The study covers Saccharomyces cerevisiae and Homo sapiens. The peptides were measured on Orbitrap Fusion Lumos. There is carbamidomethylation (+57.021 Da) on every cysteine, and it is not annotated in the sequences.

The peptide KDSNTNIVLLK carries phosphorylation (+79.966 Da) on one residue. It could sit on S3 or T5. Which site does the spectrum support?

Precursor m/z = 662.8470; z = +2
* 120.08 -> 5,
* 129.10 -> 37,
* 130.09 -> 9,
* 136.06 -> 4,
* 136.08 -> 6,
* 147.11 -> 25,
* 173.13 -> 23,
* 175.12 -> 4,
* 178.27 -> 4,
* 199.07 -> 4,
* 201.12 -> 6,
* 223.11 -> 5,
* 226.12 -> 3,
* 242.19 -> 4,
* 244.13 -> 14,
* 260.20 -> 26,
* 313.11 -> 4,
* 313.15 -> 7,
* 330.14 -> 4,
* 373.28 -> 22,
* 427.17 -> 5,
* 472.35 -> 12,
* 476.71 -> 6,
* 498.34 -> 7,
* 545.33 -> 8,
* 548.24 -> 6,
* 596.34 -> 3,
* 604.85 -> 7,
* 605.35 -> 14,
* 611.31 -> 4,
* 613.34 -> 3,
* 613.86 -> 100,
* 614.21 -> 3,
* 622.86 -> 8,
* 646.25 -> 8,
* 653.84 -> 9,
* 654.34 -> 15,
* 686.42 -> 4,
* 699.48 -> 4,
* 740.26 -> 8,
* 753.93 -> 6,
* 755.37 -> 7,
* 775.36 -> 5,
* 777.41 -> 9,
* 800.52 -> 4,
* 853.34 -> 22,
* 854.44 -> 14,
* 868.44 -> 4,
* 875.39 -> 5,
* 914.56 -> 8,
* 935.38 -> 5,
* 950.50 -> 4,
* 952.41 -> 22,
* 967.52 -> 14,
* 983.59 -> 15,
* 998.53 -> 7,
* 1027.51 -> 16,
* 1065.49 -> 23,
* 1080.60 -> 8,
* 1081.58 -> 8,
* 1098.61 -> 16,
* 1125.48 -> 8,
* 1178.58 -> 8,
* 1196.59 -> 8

site: S3 | peptide: KDS(ph)NTNIVLLK. A modification at S3 accounts for y7 at 800.52 and y8 at 914.56, whereas one at T5 does not.

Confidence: 98%
Ions assigned:
129.10 y1-H2O
130.09 y1-NH3
147.11 y1
226.12 b2-H2O
242.19 y2-H2O
244.13 b2
260.20 y2
313.15 b3-H3PO4
330.14 int NTN
373.28 y3
427.17 b7^2
472.35 y4
476.71 b8^2
613.86 p-H3PO4^2
653.84 p-H2O^2
654.34 p-NH3^2
699.48 y6
740.26 b6
755.37 b7-H3PO4
800.52 y7
853.34 b7
854.44 b8-H3PO4
914.56 y8
935.38 b8-NH3
952.41 b8
967.52 b9-H3PO4
983.59 y9-H3PO4
1065.49 b9
1080.60 b10-H3PO4
1098.61 y10-H3PO4
1178.58 b10
1196.59 y10